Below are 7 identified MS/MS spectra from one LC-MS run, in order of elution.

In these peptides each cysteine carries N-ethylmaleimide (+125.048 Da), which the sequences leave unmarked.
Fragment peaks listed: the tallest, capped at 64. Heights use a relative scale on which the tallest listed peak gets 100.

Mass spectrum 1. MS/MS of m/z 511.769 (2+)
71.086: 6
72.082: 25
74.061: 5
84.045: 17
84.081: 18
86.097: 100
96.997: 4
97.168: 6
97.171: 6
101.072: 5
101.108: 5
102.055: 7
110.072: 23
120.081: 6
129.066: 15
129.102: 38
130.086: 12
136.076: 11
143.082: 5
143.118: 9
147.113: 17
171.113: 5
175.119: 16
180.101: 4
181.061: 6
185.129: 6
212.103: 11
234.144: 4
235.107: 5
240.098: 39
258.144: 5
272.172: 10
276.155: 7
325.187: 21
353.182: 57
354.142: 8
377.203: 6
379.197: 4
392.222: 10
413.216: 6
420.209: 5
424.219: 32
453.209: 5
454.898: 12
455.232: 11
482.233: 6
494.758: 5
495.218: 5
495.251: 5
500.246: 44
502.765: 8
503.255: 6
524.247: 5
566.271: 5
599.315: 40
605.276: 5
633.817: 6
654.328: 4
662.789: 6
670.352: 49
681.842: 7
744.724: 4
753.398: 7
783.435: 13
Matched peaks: {"147.113": "y1 +K", "276.155": "y2 +E", "413.216": "y3 +H", "500.246": "y4 +S", "599.315": "y5 +V", "670.352": "y6 +A", "783.435": "y7 +L", "392.222": "y7^2", "240.098": "b2 +(pyro)-QQ", "353.182": "b3 +L", "424.219": "b4 +A", "129.102": "y1-H2O", "130.086": "y1-NH3", "258.144": "y2-H2O", "482.233": "y4-H2O", "84.045": "a1", "212.103": "a2", "325.187": "a3", "502.765": "precursor-H2O^2", "503.255": "precursor-NH3^2", "143.118": "internal-AV-CO", "171.113": "internal-AV", "185.129": "internal-LA", "354.142": "internal-SHE", "453.209": "internal-VSHE", "72.082": "imm(V)", "84.081": "imm(K-NH3)", "86.097": "imm(L/I)", "101.072": "imm(Q)", "101.108": "imm(K)", "102.055": "imm(E)", "110.072": "imm(H)"}
Best candidate: (pyro)-QQLAVSHEK - 99%

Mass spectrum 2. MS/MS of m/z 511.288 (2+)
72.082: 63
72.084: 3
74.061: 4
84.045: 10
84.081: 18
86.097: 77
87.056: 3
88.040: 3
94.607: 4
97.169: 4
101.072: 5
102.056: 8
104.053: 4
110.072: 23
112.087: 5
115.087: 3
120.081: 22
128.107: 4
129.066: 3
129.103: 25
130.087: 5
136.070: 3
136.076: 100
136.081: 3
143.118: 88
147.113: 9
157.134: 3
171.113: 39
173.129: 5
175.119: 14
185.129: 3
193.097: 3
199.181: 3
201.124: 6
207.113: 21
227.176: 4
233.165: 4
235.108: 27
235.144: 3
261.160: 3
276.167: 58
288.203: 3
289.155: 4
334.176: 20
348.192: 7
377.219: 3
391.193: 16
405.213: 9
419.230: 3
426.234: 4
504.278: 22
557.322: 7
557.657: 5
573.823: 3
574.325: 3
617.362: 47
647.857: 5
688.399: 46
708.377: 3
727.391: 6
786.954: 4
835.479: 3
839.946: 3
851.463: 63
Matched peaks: {"175.119": "y1 +R", "276.167": "y2 +T", "391.193": "y3 +D", "504.278": "y4 +L", "617.362": "y5 +L", "688.399": "y6 +A", "851.463": "y7 +Y", "426.234": "y7^2", "171.113": "b2 +AV", "334.176": "b3 +Y", "405.213": "b4 +A", "143.118": "a2", "377.219": "a4", "157.134": "internal-AL-CO", "185.129": "internal-AL", "199.181": "internal-LL-CO", "207.113": "internal-YA-CO", "227.176": "internal-LL", "235.108": "internal-YA", "348.192": "internal-YAL", "72.082": "imm(V)", "74.061": "imm(T)", "86.097": "imm(L/I)", "88.040": "imm(D)", "112.087": "imm(R-NH3)", "136.076": "imm(Y)"}
Best candidate: AVYALLDTR - 99%

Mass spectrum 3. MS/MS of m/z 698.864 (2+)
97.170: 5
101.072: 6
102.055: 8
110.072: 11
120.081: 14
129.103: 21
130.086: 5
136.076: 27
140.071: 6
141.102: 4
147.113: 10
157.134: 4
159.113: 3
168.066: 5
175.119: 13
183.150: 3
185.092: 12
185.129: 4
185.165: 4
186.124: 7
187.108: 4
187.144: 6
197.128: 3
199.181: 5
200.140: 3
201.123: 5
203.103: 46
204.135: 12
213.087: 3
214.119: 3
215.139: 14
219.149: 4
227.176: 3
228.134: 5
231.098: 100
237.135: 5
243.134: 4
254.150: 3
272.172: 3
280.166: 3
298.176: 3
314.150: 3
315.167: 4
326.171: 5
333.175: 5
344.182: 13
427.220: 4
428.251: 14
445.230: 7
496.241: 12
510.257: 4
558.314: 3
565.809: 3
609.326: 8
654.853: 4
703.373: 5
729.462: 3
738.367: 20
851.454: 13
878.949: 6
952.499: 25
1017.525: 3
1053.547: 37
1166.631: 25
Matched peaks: {"147.113": "y1 +K", "204.135": "y2 +G", "333.175": "y3 +E", "496.241": "y4 +Y", "609.326": "y5 +L", "738.367": "y6 +E", "851.454": "y7 +I", "952.499": "y8 +T", "1053.547": "y9 +T", "1166.631": "y10 +I", "231.098": "b2 +TE", "344.182": "b3 +I", "445.230": "b4 +T", "129.103": "y1-H2O", "130.086": "y1-NH3", "186.124": "y2-H2O", "187.108": "y2-NH3", "315.167": "y3-H2O", "213.087": "b2-H2O", "326.171": "b3-H2O", "427.220": "b4-H2O", "203.103": "a2", "187.144": "internal-IT-CO", "197.128": "internal-IT-H2O", "215.139": "internal-IT", "243.134": "internal-EI", "102.055": "imm(E)", "136.076": "imm(Y)"}
Best candidate: TEITTIELYEGK - 99%

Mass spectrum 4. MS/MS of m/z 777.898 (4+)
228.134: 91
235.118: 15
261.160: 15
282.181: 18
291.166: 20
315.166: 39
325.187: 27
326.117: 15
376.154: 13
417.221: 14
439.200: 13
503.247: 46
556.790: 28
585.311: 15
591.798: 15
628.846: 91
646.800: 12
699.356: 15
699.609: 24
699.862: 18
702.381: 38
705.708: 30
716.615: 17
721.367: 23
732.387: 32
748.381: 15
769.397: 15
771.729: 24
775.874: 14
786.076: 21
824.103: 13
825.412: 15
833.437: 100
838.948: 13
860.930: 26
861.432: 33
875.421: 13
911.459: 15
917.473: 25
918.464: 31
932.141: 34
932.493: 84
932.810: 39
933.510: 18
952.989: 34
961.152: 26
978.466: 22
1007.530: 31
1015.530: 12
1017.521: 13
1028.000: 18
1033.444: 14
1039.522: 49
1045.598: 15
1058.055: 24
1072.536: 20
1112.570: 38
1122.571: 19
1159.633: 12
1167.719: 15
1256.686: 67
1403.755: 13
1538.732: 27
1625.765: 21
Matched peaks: {"291.166": "y3 +GSK", "503.247": "y5 +PD", "732.387": "y7 +TK", "833.437": "y8 +T", "417.221": "y8^2", "1045.598": "y10 +LV", "1159.633": "y11 +N", "1256.686": "y12 +P", "628.846": "y12^2", "1403.755": "y13 +F", "702.381": "y13^2", "838.948": "y16^2 +SSV", "1072.536": "y20^2", "748.381": "y21^3 +V", "786.076": "y22^3 +L", "932.141": "y25^3 +PCL", "699.356": "y25^4", "961.152": "y26^3 +S", "228.134": "b2 +LN", "315.166": "b3 +S", "325.187": "internal-PNL", "326.117": "internal-PC", "439.200": "internal-PCL", "699.609": "y25^4 isotope", "699.862": "y25^4 2nd isotope"}
Best candidate: LNSPCLLVTNHDSSVFPNLVTTKPDGSK - 99%

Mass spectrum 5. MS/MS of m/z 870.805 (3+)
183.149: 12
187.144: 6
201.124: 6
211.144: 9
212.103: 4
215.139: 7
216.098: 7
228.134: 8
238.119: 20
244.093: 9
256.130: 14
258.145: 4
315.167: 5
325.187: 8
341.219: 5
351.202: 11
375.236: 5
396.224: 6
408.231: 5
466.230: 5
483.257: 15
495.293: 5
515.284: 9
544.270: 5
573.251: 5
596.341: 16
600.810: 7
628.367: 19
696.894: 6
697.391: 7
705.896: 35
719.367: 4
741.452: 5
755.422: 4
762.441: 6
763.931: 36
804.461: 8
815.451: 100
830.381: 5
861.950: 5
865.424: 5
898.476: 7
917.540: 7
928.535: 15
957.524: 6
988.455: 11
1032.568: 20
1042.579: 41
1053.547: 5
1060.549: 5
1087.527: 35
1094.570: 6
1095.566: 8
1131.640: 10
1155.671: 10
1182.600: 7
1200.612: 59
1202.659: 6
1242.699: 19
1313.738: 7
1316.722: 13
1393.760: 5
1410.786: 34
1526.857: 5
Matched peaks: {"815.451": "y7", "408.231": "y7^2", "928.535": "y8 +I", "1042.579": "y9 +N", "1155.671": "y10 +I", "1242.699": "y11 +S", "1313.738": "y12 +A", "1410.786": "y13 +P", "705.896": "y13^2", "762.441": "y14^2 +L", "244.093": "b2 +NE", "573.251": "b5 +SEL", "830.381": "b7 +KE", "988.455": "b9 +TG", "1087.527": "b10 +V", "544.270": "b10^2", "1200.612": "b11 +L", "600.810": "b11^2", "898.476": "b17^2", "258.145": "y2-H2O", "1393.760": "y13-NH3", "696.894": "y13-H2O^2", "697.391": "y13-NH3^2", "1131.640": "y21-H2O^2", "1182.600": "b11-H2O", "719.367": "b14-H2O^2", "216.098": "a2", "183.149": "internal-LP-CO", "201.124": "internal-SI", "211.144": "internal-LP", "228.134": "internal-IN", "238.119": "internal-PAS-H2O", "256.130": "internal-PAS", "315.167": "internal-SIN", "325.187": "internal-NIP", "341.219": "internal-INI", "483.257": "internal-PASIN", "596.341": "internal-PASINI"}
Best candidate: NESELKETGVLPASINIPLSELEK - 99%

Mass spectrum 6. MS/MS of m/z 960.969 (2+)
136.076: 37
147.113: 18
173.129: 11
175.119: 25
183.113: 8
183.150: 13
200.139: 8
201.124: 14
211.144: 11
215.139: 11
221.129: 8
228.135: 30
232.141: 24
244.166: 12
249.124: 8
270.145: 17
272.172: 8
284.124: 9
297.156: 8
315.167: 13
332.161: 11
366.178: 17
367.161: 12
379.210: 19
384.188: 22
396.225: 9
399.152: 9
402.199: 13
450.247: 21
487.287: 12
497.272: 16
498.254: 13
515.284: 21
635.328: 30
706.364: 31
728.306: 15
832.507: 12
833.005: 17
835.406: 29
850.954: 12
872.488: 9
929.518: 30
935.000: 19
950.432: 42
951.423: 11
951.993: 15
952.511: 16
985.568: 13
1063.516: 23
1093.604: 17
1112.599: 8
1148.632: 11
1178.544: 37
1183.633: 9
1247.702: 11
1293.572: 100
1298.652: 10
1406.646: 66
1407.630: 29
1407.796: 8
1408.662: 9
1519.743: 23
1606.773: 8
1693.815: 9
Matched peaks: {"175.119": "y1 +R", "232.141": "y2 +G", "379.210": "y3 +F", "450.247": "y4 +A", "635.328": "y6 +GQ", "706.364": "y7 +A", "835.406": "y8 +E", "950.432": "y9 +D", "1063.516": "y10 +L", "1178.544": "y11 +D", "1293.572": "y12 +D", "1406.646": "y13 +I", "1519.743": "y14 +L", "1606.773": "y15 +S", "1693.815": "y16 +S", "228.135": "b2 +LN", "315.167": "b3 +S", "402.199": "b4 +S", "515.284": "b5 +L", "297.156": "b3-H2O", "384.188": "b4-H2O", "497.272": "b5-H2O", "498.254": "b5-NH3", "200.139": "a2", "487.287": "a5", "173.129": "internal-SL-CO", "183.113": "internal-SL-H2O", "201.124": "internal-SL"}
Best candidate: LNSSLIDDLDEAGQAFGR - 99%

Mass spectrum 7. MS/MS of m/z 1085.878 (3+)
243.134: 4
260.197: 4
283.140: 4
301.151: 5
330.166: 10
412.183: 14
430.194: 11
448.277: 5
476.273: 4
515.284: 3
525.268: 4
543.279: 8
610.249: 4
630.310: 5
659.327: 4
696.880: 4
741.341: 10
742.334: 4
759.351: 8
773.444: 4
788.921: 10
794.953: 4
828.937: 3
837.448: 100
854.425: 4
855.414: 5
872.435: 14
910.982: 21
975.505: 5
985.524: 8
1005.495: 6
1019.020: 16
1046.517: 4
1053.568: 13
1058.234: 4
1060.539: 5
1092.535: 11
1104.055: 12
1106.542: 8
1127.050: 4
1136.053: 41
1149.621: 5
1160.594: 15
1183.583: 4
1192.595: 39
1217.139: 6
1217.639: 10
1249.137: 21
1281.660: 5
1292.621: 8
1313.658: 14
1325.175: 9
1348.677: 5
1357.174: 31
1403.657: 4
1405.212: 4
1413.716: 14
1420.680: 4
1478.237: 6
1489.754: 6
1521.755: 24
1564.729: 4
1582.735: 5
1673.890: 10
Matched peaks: {"260.197": "y2 +LK", "476.273": "y4 +SE", "1149.621": "y10", "696.880": "y12^2 +SR", "788.921": "y14^2 +PS", "1673.890": "y15 +P", "837.448": "y15^2", "910.982": "y16^2 +F", "975.505": "y17^2 +E", "1019.020": "y18^2 +S", "1092.535": "y19^2 +M(ox)", "1136.053": "y20^2 +S", "1192.595": "y21^2 +L", "1249.137": "y22^2 +I", "1313.658": "y23^2 +E", "1357.174": "y24^2 +S", "1413.716": "y25^2 +L", "1478.237": "y26^2 +E", "1521.755": "y27^2 +S", "301.151": "b3 +NVS", "430.194": "b4 +E", "543.279": "b5 +L", "630.310": "b6 +S", "759.351": "b7 +E", "872.435": "b8 +I", "985.524": "b9 +L", "1582.735": "b14", "828.937": "y15-NH3^2", "1060.539": "y19-CH4SO^2", "1104.055": "y20-CH4SO^2", "1127.050": "y20-H2O^2", "1160.594": "y21-CH4SO^2", "1183.583": "y21-H2O^2", "1217.139": "y22-CH4SO^2", "1281.660": "y23-CH4SO^2", "1325.175": "y24-CH4SO^2", "1405.212": "y25-NH3^2", "1489.754": "y27-CH4SO^2", "283.140": "b3-H2O", "412.183": "b4-H2O", "525.268": "b5-H2O", "741.341": "b7-H2O", "742.334": "b7-NH3", "854.425": "b8-H2O", "855.414": "b8-NH3", "1564.729": "b14-H2O", "515.284": "a5", "243.134": "internal-EL", "330.166": "internal-SEL", "1217.639": "y22-CH4SO^2 isotope"}
Best candidate: NVSELSEILSM(ox)SEFPPSSRPYATLQSELK - 99%

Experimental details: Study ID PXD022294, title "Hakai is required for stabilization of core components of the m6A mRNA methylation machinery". organism=Drosophila melanogaster. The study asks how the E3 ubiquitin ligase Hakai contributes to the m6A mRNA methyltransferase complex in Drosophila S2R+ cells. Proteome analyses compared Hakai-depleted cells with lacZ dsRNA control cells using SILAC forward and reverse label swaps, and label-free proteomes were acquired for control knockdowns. The sample was digested using trypsin. The measurements used Q Exactive Plus as the mass spectrometer and HCD for fragmentation.